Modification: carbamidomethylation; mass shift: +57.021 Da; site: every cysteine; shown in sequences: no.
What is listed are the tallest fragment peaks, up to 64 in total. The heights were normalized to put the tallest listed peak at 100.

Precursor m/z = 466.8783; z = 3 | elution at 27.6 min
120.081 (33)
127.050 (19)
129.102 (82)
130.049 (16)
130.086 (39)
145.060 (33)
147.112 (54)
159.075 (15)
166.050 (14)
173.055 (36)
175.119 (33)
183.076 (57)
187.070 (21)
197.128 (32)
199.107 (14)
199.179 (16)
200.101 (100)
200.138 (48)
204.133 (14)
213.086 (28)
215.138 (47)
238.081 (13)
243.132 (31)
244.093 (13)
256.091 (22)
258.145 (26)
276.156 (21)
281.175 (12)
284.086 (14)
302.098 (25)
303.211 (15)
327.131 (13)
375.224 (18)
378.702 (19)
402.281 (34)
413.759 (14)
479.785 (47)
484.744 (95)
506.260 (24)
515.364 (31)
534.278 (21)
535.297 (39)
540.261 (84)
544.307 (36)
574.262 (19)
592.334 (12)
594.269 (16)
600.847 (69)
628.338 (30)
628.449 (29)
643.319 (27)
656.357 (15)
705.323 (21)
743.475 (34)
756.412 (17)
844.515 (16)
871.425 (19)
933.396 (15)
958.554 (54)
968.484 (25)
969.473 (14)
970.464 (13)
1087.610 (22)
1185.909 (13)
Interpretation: DGEEPDLHMVEK - 99%
Theoretical neutral mass: 1397.6133 Da; Bond coverage: 10 of 11; Measured neutral mass: 1397.613 Da
Peak identities: 484.74: y8++; 540.26: y9-H2O++; 129.10: y1-H2O+; 147.11: y1+; 130.09: y1-NH3+; 173.06: b2+; 145.06: a2+; 643.32: y5+; 258.15: y2-H2O+; 302.10: b3+; 968.48: y8+; 506.26: y4+; 276.16: y2+; 378.70: y6++; 871.43: y7+; 375.22: y3+; 756.41: y6+; 594.27: int. PDLHM; 284.09: b3-H2O+

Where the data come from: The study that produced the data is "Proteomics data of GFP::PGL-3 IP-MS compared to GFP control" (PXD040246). The origin of the sample is Caenorhabditis elegans. Peptides were produced with trypsin as the protease. Acquired on Orbitrap Exploris 480 with HCD.